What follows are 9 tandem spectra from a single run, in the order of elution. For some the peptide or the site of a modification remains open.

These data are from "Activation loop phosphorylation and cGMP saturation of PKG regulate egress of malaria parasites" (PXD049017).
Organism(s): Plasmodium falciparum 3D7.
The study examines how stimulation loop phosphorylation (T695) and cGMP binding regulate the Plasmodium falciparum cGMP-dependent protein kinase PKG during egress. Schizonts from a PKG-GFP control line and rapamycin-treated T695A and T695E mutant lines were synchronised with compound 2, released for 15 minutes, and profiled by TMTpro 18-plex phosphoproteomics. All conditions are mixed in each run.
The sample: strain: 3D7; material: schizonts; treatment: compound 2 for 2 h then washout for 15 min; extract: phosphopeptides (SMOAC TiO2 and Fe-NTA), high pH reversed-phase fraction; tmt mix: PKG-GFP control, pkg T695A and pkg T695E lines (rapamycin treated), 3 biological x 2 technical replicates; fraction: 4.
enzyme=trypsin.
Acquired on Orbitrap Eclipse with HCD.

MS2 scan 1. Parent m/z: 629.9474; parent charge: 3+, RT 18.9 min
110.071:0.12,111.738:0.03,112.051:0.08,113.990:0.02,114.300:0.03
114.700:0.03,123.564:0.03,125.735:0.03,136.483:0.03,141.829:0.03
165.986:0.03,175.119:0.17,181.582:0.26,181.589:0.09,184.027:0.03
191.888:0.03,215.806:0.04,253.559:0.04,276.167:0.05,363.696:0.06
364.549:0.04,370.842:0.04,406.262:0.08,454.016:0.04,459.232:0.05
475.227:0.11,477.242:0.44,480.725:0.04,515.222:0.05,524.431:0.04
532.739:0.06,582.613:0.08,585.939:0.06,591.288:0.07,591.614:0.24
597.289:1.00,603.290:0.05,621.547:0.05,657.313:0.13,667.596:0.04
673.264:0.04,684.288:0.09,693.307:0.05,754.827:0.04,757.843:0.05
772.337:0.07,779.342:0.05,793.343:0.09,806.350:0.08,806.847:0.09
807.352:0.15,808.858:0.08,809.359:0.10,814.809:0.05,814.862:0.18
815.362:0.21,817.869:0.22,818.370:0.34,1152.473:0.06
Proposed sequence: (+304.21)-THS(+79.97)NDRSNDSNTR
Confidence: 0.95
Also possible: (+304.21)-T(+79.97)HSNDRSNDSNTR (confidence 0.05)
Monoisotopic mass: 1886.8193 Da
Peak identities under the best match: 110.071 (Imm-H); 175.119 (y1); 276.167 (y2); 363.696 (b4-H3PO4++); 406.262 (b1); 459.232 (y4-H2O); 475.227 (y8++); 477.242 (y4); 532.739 (y9++); 597.289 (precursor-H3PO4+++); 657.313 (b9-H3PO4++); 673.264 (y11++); 757.843 (b11-H3PO4++); 793.343 (y7); 806.350 (b4-H2O)

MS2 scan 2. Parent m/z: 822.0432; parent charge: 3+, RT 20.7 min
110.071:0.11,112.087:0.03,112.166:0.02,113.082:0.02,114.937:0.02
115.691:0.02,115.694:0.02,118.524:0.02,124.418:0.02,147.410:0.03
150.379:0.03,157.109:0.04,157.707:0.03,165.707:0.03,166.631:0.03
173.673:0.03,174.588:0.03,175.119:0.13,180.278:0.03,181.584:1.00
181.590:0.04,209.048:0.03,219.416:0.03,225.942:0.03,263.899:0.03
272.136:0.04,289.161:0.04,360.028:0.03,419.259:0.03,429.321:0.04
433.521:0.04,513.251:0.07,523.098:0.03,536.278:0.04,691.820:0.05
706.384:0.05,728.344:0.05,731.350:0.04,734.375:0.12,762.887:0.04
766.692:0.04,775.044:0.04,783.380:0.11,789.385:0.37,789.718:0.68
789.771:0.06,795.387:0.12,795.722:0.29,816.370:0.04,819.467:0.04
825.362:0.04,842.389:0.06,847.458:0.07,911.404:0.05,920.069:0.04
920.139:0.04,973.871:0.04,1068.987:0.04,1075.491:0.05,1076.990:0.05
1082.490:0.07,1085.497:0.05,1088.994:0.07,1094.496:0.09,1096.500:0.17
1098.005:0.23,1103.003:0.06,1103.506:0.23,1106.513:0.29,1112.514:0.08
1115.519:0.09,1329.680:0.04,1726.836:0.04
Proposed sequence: (+304.21)-NSNNIHSNRNS(+79.97)NNTHSNR
Confidence: 0.95
Also possible: none found
Monoisotopic mass: 2463.1074 Da
Peak identities: 110.071 (Imm-H); 112.087 (Imm-R-NH3); 157.109 (y1-H2O); 175.119 (y1); 272.136 (y2-NH3); 289.161 (y2); 419.259 (b1); 513.251 (y4); 536.278 (b7++); 691.820 (y12-H3PO4++); 706.384 (a4); 728.344 (y6); 734.375 (b4); 762.887 (b11-H3PO4++); 789.385 (precursor-H3PO4+++); 789.718 (precursor-H3PO4+++ isotope); 816.370 (precursor-NH3+++); 819.467 (a5); 825.362 (y7-NH3); 842.389 (y7); 847.458 (b5); 911.404 (y8-H3PO4)

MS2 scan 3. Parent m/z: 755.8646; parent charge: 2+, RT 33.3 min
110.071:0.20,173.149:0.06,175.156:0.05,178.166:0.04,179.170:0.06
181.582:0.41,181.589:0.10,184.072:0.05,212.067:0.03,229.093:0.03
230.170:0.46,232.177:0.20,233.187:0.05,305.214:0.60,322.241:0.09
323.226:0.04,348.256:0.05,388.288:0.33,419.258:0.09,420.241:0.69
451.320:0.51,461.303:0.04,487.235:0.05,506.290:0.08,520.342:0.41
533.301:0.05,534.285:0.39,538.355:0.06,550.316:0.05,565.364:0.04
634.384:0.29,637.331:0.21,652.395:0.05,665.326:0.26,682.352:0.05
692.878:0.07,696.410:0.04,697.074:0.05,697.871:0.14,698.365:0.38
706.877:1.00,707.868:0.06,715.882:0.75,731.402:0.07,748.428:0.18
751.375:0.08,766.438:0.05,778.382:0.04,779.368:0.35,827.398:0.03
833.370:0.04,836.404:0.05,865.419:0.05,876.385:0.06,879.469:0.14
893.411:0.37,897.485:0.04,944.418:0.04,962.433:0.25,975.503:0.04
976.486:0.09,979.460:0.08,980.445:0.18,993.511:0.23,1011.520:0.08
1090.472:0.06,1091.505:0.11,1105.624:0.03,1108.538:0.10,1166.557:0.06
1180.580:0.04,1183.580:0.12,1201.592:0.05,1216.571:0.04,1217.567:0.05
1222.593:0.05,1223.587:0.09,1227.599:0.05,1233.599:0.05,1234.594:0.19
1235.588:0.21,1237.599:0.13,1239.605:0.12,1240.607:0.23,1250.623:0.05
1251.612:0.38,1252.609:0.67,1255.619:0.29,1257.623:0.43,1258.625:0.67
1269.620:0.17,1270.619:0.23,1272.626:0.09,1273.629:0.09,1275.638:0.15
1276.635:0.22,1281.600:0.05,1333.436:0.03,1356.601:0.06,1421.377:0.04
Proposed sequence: (+304.21)-DNMNNS(+79.97)K(+304.21)
Confidence: 0.99
Also possible: none found
Monoisotopic mass: 1509.7144 Da
Peak identities: 305.214 (intact tag); 420.241 (b1); 451.320 (y1); 506.290 (a2); 520.342 (y2-H3PO4); 534.285 (b2); 634.384 (y3-H3PO4); 637.331 (a3); 665.326 (b3); 706.877 (precursor-H3PO4++); 748.428 (y4-H3PO4); 751.375 (a4); 779.368 (b4); 865.419 (a5); 876.385 (b5-NH3); 879.469 (y5-H3PO4); 893.411 (b5); 962.433 (b6-H3PO4); 993.511 (y6-H3PO4)

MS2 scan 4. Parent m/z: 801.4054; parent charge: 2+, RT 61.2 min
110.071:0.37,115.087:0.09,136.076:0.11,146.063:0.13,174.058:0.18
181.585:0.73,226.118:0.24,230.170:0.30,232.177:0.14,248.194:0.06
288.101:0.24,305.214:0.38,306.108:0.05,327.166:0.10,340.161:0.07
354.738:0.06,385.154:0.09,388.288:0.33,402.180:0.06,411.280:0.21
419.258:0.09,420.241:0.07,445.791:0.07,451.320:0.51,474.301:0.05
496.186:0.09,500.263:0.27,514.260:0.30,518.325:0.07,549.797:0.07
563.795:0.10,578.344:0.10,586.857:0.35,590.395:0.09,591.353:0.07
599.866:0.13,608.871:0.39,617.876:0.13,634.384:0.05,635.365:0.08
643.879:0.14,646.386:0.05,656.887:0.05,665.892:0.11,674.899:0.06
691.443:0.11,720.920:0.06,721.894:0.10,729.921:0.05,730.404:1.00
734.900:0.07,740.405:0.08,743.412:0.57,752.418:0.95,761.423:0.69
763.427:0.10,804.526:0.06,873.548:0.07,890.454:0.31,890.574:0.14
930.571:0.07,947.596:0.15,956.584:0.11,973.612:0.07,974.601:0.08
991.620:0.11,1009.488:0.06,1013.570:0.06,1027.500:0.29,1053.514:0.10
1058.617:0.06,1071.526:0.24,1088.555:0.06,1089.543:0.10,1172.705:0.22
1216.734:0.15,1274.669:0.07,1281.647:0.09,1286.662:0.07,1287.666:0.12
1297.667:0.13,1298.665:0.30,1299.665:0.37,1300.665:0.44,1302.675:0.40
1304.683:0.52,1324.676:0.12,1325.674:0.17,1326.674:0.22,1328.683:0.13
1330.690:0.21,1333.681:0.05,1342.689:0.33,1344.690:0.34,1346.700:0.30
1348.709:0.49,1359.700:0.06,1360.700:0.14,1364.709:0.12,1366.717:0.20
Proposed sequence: (+42.01)-MNPQTS(+79.97)LTRK(+304.21)
Confidence: 0.98
Also possible: none found
Monoisotopic mass: 1600.7969 Da
Peak identities: 146.063 (a1); 174.058 (b1); 288.101 (b2); 305.214 (intact tag); 385.154 (b3); 445.791 (y5-H3PO4++); 451.320 (y1); 496.186 (b4-NH3); 590.395 (y2-NH3); 608.871 (y8-H3PO4++); 665.892 (y9-H3PO4++); 691.443 (y3-NH3); 752.418 (precursor-H3PO4++); 804.526 (y4-NH3); 890.574 (y5-H3PO4); 991.620 (y6-H3PO4); 1053.514 (b9-H3PO4); 1216.734 (y8-H3PO4); 1297.667 (y8-NH3)

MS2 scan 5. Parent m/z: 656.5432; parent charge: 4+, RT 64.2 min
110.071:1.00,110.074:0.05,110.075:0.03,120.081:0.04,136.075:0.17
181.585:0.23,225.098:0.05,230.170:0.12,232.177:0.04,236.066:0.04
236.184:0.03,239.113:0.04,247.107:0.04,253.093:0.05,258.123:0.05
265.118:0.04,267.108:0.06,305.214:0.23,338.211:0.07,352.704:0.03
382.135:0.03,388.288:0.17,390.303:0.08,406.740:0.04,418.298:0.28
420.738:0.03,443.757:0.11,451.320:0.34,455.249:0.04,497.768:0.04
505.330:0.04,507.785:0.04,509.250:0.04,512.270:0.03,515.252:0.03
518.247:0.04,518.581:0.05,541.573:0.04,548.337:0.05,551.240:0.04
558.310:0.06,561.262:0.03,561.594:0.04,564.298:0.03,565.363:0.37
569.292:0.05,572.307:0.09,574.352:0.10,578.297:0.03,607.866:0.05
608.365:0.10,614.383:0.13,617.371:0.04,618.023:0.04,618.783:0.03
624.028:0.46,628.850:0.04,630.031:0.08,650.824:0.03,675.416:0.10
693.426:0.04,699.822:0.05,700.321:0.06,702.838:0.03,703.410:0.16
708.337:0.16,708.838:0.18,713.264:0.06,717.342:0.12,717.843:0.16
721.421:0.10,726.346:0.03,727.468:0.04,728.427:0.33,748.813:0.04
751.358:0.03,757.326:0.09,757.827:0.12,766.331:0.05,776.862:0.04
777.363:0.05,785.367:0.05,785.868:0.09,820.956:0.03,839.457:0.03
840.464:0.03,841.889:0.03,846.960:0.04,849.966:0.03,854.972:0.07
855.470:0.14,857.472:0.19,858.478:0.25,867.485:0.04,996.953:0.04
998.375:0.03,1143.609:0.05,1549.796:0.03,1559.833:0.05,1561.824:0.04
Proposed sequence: (+304.21)-ISS(+79.97)FHS(+79.97)NNYDHEYNK(+304.21)
Confidence: 0.90
Also possible: none found
Monoisotopic mass: 2622.1438 Da
Peak identities: 110.071 (Imm-H); 120.081 (Imm-F); 136.075 (Imm-Y); 305.214 (intact tag); 382.135 (internal DHE); 390.303 (a1); 418.298 (b1); 451.320 (y1); 497.768 (y5++); 505.330 (b2); 548.337 (y2-NH3); 565.363 (y2); 574.352 (b3-H3PO4); 721.421 (b4-H3PO4); 728.427 (y3); 766.331 (b10-H3PO4++); 785.367 (y10-H3PO4++); 785.868 (y10-H3PO4++ isotope); 839.457 (y4-H2O); 840.464 (y4-H2O isotope); 857.472 (y4); 858.478 (b5-H3PO4)

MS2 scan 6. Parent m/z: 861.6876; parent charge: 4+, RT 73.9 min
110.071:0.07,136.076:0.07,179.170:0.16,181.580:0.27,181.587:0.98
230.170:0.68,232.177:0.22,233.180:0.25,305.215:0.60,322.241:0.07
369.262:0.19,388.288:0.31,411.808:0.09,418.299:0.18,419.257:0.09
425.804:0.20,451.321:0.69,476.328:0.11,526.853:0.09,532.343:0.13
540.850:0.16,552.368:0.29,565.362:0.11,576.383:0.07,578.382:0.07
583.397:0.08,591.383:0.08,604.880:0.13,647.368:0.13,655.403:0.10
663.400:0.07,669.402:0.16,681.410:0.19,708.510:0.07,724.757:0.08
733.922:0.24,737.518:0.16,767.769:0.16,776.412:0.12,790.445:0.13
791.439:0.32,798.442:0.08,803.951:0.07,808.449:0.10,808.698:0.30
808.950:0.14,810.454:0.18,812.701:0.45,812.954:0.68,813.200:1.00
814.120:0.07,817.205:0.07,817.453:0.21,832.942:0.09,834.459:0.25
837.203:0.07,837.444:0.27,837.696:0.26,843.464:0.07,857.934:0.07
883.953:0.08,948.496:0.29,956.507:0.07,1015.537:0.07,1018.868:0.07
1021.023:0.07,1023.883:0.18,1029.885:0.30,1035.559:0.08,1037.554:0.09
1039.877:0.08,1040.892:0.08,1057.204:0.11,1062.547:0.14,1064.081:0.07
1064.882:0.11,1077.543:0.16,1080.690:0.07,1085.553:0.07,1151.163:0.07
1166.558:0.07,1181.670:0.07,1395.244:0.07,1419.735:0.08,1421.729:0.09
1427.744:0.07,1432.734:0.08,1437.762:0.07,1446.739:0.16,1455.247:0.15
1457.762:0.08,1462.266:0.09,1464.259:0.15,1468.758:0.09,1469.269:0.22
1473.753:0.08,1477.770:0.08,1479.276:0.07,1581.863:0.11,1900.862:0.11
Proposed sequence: (+304.21)-K(+304.21)LTEQEENGTK(+304.21)ES(+79.97)S(+79.97)EETK(+304.21)
Confidence: 0.70
Also possible: (+304.21)-K(+304.21)LTEQEENGT(+79.97)K(+304.21)ESS(+79.97)EETK(+304.21) (confidence 0.15); (+304.21)-K(+304.21)LTEQEENGT(+79.97)K(+304.21)ES(+79.97)SEETK(+304.21) (confidence 0.10)
Peak identities under the best match: 305.215 (intact tag); 369.262 (b1++); 425.804 (b2++); 451.321 (y1); 476.328 (b3++); 540.850 (b4++); 552.368 (y2); 604.880 (b5++); 663.400 (y3-H2O); 669.402 (b6++); 681.410 (y3); 733.922 (b7++); 737.518 (b1); 810.454 (y4); 837.203 (precursor-H3PO4++++); 1080.690 (b4)

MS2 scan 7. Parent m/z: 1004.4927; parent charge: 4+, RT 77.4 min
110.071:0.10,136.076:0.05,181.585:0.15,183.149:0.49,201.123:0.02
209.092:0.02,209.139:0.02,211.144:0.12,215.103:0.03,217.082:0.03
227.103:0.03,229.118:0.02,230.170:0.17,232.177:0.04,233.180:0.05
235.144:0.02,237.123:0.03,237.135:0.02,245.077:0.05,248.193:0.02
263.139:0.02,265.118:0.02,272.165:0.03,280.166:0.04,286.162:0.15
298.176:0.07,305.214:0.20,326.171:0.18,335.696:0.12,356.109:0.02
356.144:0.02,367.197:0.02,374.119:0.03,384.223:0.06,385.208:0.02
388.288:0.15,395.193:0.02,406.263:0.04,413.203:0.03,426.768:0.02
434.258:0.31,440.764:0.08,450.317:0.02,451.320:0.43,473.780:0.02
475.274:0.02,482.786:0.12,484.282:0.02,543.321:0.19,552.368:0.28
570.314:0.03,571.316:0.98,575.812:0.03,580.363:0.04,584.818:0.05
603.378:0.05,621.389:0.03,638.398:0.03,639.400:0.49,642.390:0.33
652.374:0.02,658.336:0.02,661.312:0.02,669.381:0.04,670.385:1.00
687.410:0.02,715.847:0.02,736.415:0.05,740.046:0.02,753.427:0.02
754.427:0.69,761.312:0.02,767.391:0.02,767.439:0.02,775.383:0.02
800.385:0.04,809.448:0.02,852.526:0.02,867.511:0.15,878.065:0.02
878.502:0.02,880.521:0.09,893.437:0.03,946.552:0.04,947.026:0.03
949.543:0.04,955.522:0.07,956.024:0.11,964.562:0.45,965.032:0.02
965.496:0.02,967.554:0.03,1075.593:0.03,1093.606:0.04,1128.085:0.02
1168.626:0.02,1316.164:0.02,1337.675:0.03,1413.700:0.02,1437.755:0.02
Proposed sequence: (+304.21)-EHVPLSSNM(+15.99)DS(+79.97)NK(+304.21)GNTYVDEEPIDSTK(+304.21)
Confidence: 0.55
Also possible: (+304.21)-EHVPLSSNM(+15.99)DSNK(+304.21)GNT(+79.97)YVDEEPIDSTK(+304.21) (confidence 0.35); (+304.21)-EHVPLSSNM(+15.99)DSNK(+304.21)GNTY(+79.97)VDEEPIDSTK(+304.21) (confidence 0.10)
Peak identities under the best match: 110.071 (Imm-H); 136.076 (Imm-Y); 183.149 (internal PL-CO); 201.123 (internal LS); 209.092 (internal EP-H2O); 209.139 (internal HV-CO); 211.144 (internal PL); 215.103 (internal VD); 217.082 (internal DE-CO); 227.103 (internal EP); 229.118 (internal ID); 235.144 (internal YV-CO); 237.123 (internal TY-CO); 237.135 (internal HV); 245.077 (internal DE); 263.139 (internal YV); 265.118 (internal TY); 280.166 (internal PLS-H2O); 286.162 (b2++); 298.176 (internal PLS); 305.214 (intact tag); 326.171 (internal PID); 335.696 (b3++); 356.109 (internal DEE-H2O); 356.144 (internal EEP); 374.119 (internal DEE); 384.223 (b4++); 385.208 (internal PLSS); 406.263 (a1); 413.203 (internal PIDS); 434.258 (b1); 440.764 (b5++); 451.320 (y1); 473.780 (y6-H2O++); 475.274 (b6-H2O++); 482.786 (y6++); 484.282 (b6++); 543.321 (a2); 552.368 (y2); 571.316 (b2); 575.812 (b8-H2O++); 584.818 (b8++); 621.389 (y3-H2O); 639.400 (y3); 642.390 (a3); 652.374 (b3-H2O); 658.336 (b9++); 670.385 (b3); 715.847 (b10++); 736.415 (y4-H2O); 754.427 (y4); 767.439 (b4); 852.526 (a5); 867.511 (y5); 880.521 (b5); 893.437 (b18+++); 946.552 (y6-H2O); 949.543 (b6-H2O); 964.562 (y6); 967.554 (b6); 1075.593 (y7-H2O); 1093.606 (y7); 1168.626 (b8); 1337.675 (y9)

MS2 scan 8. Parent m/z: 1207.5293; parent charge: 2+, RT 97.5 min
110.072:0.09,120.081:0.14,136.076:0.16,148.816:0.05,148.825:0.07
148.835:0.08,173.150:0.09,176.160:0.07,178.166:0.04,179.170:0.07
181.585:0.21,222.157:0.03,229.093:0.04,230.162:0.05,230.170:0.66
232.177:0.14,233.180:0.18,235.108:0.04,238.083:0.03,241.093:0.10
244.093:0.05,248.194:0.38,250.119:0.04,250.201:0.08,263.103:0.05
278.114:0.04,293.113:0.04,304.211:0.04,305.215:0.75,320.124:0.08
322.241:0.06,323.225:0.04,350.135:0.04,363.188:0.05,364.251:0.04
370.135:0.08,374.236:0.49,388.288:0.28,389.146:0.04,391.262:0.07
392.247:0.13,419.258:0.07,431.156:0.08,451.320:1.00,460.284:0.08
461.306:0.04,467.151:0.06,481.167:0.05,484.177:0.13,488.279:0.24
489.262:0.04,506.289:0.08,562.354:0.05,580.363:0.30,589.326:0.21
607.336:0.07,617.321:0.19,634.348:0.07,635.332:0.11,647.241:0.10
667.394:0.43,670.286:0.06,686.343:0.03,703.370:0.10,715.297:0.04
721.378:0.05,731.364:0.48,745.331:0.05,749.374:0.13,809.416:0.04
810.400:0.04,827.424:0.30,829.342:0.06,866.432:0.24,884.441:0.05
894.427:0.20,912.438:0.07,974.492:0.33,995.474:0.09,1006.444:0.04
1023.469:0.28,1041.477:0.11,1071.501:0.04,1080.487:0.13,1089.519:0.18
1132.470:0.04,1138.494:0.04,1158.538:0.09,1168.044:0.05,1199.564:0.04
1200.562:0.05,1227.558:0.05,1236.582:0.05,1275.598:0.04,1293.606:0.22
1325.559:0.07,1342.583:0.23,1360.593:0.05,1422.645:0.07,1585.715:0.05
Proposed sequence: (+304.21)-S(+79.97)NENYEGFDFC(+57.02)SEK(+304.21)
Confidence: 0.99
Also possible: none found
Monoisotopic mass: 2413.0431 Da
Peak identities: 120.081 (Imm-F); 136.076 (Imm-Y); 235.108 (internal FD-CO); 244.093 (internal NE); 250.119 (internal NY-CO); 263.103 (internal FD); 278.114 (internal NY); 293.113 (internal YE); 305.215 (intact tag); 320.124 (internal GFD); 350.135 (internal YEG); 451.320 (y1); 488.279 (b2-H3PO4); 562.354 (y2-H2O); 580.363 (y2); 617.321 (b3-H3PO4); 667.394 (y3); 715.297 (b3); 731.364 (b4-H3PO4); 809.416 (y4-H2O); 810.400 (y4-NH3); 827.424 (y4); 829.342 (b4); 894.427 (b5-H3PO4); 974.492 (y5); 1023.469 (b6-H3PO4); 1071.501 (y6-H2O); 1080.487 (b7-H3PO4); 1089.519 (y6); 1158.538 (precursor-H3PO4++); 1227.558 (b8-H3PO4); 1236.582 (y7); 1275.598 (y8-H2O); 1293.606 (y8); 1342.583 (b9-H3PO4); 1422.645 (y9); 1585.715 (y10)

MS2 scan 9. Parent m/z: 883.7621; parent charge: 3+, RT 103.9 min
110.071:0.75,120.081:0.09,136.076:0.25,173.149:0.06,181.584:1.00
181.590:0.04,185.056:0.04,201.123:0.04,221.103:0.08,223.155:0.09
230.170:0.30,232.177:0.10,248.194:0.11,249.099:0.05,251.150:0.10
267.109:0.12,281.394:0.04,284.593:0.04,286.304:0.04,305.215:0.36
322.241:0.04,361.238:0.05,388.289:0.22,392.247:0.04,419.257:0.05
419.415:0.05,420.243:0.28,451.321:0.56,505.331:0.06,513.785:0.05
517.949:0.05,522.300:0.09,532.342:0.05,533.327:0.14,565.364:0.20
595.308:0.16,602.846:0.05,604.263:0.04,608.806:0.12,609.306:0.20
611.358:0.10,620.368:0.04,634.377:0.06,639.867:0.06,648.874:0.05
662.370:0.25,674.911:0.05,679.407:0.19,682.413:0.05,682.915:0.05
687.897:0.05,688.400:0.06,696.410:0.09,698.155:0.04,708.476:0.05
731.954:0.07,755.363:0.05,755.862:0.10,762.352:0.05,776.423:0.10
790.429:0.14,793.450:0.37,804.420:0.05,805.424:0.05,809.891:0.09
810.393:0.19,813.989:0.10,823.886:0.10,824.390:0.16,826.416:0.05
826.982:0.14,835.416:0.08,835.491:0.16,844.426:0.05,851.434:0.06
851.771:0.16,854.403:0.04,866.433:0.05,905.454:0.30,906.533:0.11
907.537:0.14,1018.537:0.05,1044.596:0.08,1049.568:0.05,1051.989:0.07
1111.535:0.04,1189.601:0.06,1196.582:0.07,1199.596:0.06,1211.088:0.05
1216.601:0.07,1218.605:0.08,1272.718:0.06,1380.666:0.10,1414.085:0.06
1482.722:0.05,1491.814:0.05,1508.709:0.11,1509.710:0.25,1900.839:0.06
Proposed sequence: (+304.21)-DLEQDIS(+79.97)EYEHINNNK(+304.21)
Confidence: 0.98
Also possible: none found
Monoisotopic mass: 2648.2616 Da
Peak identities: 110.071 (Imm-H); 136.076 (Imm-Y); 305.215 (intact tag); 392.247 (a1); 420.243 (b1); 451.321 (y1); 505.331 (a2); 513.785 (y6-NH3++); 522.300 (y6++); 533.327 (b2); 565.364 (y2); 634.377 (a3); 662.370 (b3); 679.407 (y3); 776.423 (y4-NH3); 790.429 (b4); 793.450 (y4); 905.454 (b5); 906.533 (y5); 1018.537 (b6); 1216.601 (b8-H3PO4); 1508.709 (b10-H3PO4)